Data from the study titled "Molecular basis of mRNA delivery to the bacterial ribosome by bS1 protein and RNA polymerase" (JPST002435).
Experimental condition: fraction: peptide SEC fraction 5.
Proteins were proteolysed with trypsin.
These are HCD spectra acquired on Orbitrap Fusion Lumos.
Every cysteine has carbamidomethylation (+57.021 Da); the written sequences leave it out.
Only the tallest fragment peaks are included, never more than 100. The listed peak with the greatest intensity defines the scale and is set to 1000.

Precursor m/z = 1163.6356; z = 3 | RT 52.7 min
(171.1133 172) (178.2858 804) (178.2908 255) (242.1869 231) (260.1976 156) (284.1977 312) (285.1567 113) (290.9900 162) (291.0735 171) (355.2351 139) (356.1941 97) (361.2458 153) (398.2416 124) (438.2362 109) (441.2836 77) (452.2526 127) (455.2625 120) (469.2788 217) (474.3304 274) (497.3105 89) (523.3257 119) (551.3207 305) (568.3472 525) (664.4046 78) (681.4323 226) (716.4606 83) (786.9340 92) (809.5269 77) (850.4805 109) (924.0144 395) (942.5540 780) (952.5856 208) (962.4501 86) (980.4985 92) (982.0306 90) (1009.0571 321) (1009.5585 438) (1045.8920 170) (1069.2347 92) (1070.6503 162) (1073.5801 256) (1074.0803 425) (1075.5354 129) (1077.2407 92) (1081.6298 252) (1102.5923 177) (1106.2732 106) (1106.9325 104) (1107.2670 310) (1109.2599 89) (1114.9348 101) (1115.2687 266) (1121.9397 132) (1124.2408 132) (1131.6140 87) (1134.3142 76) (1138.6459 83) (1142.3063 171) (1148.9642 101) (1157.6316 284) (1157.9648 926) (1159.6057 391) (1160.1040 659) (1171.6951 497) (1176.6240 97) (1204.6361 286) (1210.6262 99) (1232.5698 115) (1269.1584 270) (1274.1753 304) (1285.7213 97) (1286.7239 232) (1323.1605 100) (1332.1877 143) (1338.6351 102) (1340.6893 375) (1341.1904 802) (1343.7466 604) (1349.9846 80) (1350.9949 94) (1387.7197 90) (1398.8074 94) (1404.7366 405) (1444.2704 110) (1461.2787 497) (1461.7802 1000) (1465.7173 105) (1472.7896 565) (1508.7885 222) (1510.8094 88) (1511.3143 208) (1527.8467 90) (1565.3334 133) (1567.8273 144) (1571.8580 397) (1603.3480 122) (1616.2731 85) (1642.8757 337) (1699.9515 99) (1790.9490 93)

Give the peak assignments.
260.1976: y2
361.2458: y3
474.3304: y4
716.4606: y6
942.5540: y8
1070.6503: y9
1171.6951: y10
1286.7239: y11
1343.7466: y12
1472.7896: y13
1571.8580: y14
1699.9515: y15
850.4805: y15²⁺
924.0144: y16²⁺
1102.5923: y19²⁺
1204.6361: y21²⁺
1269.1584: y22²⁺
1340.6893: y23²⁺
1404.7366: y24²⁺
1461.2787: y25²⁺
1510.8094: y26²⁺
1567.8273: y27²⁺
1603.3480: y28²⁺
1069.2347: y28³⁺
1106.9325: y29³⁺
171.1133: b2
284.1977: b3
355.2351: b4
469.2788: b5
568.3472: b6
681.4323: b7
809.5269: b8
952.5856: b9
1081.6298: b10
1138.6459: b11
1285.7213: b12
1398.8074: b13
1527.8467: b14
1642.8757: b15
1009.0571: b18²⁺
1073.5801: b19²⁺
1159.6057: b21²⁺
1274.1753: b23²⁺
242.1869: y2-H2O
452.2526: b5-NH3
551.3207: b6-NH3
664.4046: b7-NH3
441.2836: a5
1157.6316: precursor-H2O³⁺
1157.9648: precursor-NH3³⁺
285.1567: internal ANV
398.2416: internal IANV
1009.5585: b18²⁺ isotope
1074.0803: b19²⁺ isotope
1107.2670: y29³⁺ isotope
1160.1040: b21²⁺ isotope
1341.1904: y23²⁺ isotope
1461.7802: y25²⁺ isotope
1511.3143: y26²⁺ isotope

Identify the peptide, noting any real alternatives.
VAIANVLKE[Methyl]EGFIEDFKVEGDTKPELELTLK [0.90]